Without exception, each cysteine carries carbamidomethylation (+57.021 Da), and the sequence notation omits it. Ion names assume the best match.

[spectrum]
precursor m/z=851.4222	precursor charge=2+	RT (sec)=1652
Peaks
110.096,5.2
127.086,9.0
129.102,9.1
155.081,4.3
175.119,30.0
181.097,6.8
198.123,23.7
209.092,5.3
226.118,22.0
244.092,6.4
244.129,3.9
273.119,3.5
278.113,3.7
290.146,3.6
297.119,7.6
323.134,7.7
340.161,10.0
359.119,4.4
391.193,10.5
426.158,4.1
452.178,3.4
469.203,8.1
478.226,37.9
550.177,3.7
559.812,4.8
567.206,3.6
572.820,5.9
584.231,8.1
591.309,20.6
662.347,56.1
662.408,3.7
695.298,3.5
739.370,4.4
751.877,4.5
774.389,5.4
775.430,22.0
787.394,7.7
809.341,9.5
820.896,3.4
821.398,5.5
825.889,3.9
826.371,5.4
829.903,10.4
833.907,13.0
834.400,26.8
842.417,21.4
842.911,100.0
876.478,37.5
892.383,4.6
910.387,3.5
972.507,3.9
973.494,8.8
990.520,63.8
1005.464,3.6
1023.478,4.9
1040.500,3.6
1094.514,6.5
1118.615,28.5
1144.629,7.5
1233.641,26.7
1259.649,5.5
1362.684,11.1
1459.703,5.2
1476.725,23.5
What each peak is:
- y1 +R, 175.119
- y2 +D, 290.146
- y3 +T, 391.193
- y4 +S, 478.226
- y5 +L, 591.309
- y6 +A, 662.347
- y7 +I, 775.430
- y8 +T, 876.478
- y9 +N, 990.520
- y10 +K, 1118.615
- y10(2+), 559.812
- y11 +D, 1233.641
- y12 +E, 1362.684
- y13 +N, 1476.725
- y14(2+) +A, 774.389
- b1 +(+26.02)-Q, 155.081
- b2 +A, 226.118
- b3 +N, 340.161
- b4 +E, 469.203
- b5 +D, 584.231
- b7 +KN, 826.371
- b9 +TI, 1040.500
- y2-17, 273.119
- y9-18, 972.507
- y9-17, 973.494
- y13-17, 1459.703
- b2-17, 209.092
- b3-17, 323.134
- b4-17, 452.178
- b5-17, 567.206
- b6-17, 695.298
- b7-17, 809.341
- b8-17, 910.387
- b9-17, 1023.478
- b10-17, 1094.514
- a1, 127.086
- a2, 198.123
- precursor-18(2+), 842.417
- precursor-17(2+), 842.911
- NE internal, 244.092
- DK internal, 244.129
- NED internal, 359.119
Best candidate: (+26.02)-QANEDKNTIALSTDR (doubtful, 30%)

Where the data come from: The sample was prepared from Prevotella intermedia ATCC 25611 = DSM 20706. Protein cleavage by trypsin. Note that the instrument was Orbitrap Fusion Lumos.